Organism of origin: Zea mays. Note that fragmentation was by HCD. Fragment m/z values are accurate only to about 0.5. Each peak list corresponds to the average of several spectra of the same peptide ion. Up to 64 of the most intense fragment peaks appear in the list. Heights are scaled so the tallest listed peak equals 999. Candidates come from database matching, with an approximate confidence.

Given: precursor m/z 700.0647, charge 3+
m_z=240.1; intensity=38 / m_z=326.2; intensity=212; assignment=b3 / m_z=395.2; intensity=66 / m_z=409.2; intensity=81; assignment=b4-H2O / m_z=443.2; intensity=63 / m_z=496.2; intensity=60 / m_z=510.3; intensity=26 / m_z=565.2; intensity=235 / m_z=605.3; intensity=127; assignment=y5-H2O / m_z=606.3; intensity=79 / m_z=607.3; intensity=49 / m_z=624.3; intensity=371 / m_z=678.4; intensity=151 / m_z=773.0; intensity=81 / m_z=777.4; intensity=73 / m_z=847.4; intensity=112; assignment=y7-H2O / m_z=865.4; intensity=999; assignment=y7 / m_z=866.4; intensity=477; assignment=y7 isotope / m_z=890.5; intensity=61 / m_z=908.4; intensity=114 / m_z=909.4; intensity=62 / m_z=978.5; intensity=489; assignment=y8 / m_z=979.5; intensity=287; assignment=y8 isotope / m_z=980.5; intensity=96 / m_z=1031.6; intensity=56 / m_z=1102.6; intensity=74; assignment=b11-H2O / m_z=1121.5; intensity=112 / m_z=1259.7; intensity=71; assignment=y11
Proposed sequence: LVLTEPEGPLAIEIFTISR - 0.60